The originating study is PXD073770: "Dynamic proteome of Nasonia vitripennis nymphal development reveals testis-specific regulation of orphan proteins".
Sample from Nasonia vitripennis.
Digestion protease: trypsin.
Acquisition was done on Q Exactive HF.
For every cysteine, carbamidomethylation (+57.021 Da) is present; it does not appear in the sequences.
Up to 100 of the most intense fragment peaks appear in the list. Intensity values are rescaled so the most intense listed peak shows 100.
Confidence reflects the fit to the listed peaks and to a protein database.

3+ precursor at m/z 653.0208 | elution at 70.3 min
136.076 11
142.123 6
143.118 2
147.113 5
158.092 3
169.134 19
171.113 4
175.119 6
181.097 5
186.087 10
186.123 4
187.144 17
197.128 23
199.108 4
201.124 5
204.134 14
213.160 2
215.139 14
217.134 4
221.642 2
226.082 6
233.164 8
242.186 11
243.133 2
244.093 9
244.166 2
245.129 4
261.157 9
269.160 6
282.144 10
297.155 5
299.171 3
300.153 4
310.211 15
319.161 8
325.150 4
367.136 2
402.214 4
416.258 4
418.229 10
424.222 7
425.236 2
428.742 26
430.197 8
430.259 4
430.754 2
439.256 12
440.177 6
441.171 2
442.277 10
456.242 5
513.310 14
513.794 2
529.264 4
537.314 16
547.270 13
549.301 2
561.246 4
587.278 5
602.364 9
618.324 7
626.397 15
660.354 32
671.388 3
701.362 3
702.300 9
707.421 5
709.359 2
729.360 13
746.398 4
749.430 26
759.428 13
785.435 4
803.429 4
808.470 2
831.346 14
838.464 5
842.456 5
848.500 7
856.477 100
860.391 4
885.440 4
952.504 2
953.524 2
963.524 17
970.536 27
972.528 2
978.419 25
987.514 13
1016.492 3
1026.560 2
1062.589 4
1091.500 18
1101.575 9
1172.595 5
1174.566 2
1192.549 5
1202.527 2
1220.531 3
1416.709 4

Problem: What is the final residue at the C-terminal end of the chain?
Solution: Lysine [K].

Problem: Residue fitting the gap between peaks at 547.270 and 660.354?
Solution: The gap amounts to 113.084; the matching residue is leucine or isoleucine (L/I) at residue mass 113.084.

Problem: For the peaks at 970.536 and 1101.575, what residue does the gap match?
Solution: The gap comes to 131.039. The residue that fits is methionine (M), residue mass 131.040.

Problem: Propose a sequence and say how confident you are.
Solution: IKPTTPFGQMPVLEVDGK
Posterior probability: 0.99

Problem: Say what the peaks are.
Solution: y1+ = 147.113; y2-H2O+ = 186.123; y2+ = 204.134; b2+ = 242.186; internal PTT-H2O = 282.144; internal PTT = 300.153; internal PVL = 310.211; y3+ = 319.161; y4+ = 418.229; y8++ = 428.742; internal PVLE = 439.256; y5-H2O+ = 529.264; y5+ = 547.270; internal PFGQM = 561.246; y6+ = 660.354; y7+ = 759.428; y8-H2O+ = 838.464; y8+ = 856.477; b9+ = 970.536; y9+ = 987.514; b10+ = 1101.575; y11+ = 1172.595; y13+ = 1416.709

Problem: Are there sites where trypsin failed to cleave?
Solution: Zero.

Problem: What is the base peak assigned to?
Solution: That peak, m/z 856.477, is y8+: the last 8 residues (PVLEVDGK), charge 1+.

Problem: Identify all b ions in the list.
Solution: b2, b9 and b10.